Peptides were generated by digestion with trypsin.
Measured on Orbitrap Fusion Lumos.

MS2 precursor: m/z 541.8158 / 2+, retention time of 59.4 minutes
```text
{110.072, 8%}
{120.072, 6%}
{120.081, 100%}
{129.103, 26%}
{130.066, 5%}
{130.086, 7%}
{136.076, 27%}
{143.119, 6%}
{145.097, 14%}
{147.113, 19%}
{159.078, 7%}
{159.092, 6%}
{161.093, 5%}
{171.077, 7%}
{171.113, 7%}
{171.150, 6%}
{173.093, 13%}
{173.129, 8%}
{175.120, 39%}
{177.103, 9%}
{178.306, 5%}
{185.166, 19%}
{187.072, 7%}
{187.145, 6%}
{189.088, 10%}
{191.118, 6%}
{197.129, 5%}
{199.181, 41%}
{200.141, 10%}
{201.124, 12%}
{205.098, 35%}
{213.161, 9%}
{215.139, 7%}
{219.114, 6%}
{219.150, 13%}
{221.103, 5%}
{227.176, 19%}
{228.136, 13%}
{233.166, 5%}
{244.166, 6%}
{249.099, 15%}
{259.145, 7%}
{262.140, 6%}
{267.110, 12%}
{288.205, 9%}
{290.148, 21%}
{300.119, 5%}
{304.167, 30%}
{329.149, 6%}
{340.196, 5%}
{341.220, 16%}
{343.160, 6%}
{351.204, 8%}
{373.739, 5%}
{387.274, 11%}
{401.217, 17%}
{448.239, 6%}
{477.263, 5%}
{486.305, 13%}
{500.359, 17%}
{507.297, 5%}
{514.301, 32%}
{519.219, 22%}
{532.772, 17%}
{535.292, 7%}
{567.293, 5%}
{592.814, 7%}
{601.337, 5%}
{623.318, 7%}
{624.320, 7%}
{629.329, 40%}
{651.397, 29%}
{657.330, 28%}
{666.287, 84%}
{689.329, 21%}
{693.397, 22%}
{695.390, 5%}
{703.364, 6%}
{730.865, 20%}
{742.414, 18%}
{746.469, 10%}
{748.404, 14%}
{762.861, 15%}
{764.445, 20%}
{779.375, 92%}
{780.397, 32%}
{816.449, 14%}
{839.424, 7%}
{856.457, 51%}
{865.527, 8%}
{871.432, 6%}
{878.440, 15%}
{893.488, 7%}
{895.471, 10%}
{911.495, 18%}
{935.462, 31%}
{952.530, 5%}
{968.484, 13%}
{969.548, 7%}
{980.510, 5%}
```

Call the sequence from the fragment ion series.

With m/z 541.8158 and charge 2+, the precursor has a neutral mass of 1081.617 Da.

y ions: C-terminus first, starting mass water plus a proton (19.018):
y1 175.120: +156.102 = R
y2 304.167: +129.047 = E
y3 401.217: +97.050 = P
y4 514.301: +113.084 = L/I
y5 629.329: +115.028 = D
y6 742.414: +113.085 = L/I
y7 856.457: +114.043 = N
y8 969.548: +113.091 = L/I
The whole peptide (MH+) lies 113.08 above the last y ion, matching L/I

The b series goes from the N-terminus, and its starting value is a proton (1.007):
b2 227.176: +226.169 = possibly L/I + L/I
b3 341.220: +114.044 = N

The assignment is LLNIDIPER, and calculation gives its mass as 1081.613 Da. The mass differences alone cannot distinguish L from I.

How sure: secure
Peak assignments: 856.457 y7; 199.181 a2; 629.329 y5; 175.120 y1; 514.301 y4; 304.167 y2; 227.176 b2; 742.414 y6; 401.217 y3; 341.220 b3; 839.424 y7-NH3; 969.548 y8; 343.160 NID internal